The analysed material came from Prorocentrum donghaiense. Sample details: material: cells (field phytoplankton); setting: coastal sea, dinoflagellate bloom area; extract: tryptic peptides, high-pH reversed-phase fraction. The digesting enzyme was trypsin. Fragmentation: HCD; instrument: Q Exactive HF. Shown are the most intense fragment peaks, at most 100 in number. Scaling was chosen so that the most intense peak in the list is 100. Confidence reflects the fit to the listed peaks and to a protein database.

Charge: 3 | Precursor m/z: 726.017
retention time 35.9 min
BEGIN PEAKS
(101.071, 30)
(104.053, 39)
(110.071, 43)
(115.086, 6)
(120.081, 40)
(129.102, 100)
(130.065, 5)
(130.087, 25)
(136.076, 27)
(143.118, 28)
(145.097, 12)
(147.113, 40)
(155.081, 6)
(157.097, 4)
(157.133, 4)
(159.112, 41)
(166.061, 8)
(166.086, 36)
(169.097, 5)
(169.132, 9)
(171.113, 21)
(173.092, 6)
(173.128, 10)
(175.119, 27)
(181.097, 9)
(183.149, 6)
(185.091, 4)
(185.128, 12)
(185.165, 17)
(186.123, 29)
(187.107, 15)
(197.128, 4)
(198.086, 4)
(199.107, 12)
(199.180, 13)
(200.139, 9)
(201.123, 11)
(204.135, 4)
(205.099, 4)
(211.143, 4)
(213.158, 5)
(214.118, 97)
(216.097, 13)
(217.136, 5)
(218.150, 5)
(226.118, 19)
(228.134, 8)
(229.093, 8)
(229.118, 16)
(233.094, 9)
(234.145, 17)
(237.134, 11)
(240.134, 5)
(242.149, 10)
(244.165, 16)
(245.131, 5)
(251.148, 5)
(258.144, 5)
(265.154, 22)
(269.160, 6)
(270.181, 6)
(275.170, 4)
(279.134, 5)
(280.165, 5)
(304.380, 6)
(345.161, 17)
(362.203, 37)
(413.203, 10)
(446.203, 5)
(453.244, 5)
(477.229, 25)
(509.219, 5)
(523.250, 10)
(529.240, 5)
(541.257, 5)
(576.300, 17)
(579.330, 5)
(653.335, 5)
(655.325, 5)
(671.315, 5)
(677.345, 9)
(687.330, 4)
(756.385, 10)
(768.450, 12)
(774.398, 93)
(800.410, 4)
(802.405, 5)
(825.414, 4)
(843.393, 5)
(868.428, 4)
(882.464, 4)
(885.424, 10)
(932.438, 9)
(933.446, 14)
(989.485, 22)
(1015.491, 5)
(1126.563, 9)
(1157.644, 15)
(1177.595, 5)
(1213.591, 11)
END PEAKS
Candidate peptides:
1) [Carbamyl]-GLMTTIHAM[Oxidation]TASQPTVDGASK 90%
PTMs: carbamylation on the N-terminus and oxidation on M9; Share of listed intensity explained: 49%; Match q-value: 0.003; Observed mass: 2175.029 Da; Order not shown by the fragments: G1-L2, T5-A8, M9-A11, S12-Q13, G18-A19
What each peak is:
m/z 101.07: Imm-Q
m/z 104.05: Imm-M
m/z 110.07: Imm-H
m/z 129.10: y1-H2O
m/z 130.09: y1-NH3
m/z 147.11: y1
m/z 173.09: y4-NH3++
m/z 186.12: a2
m/z 198.09: int(GAS-H2O)
m/z 214.12: b2
m/z 216.10: int(GAS)
m/z 234.15: y2
m/z 345.16: b3
m/z 362.20: y4
m/z 413.20: int(PTVD)
m/z 446.20: b4
m/z 453.24: int(TTIH)
m/z 477.23: y5
m/z 529.24: b5-H2O
m/z 541.26: int(PTVDGA)
m/z 576.30: y6
m/z 677.35: y7
m/z 756.39: y8-H2O
m/z 774.40: y8
m/z 868.43: b8
m/z 885.42: y9-NH3
m/z 989.49: y10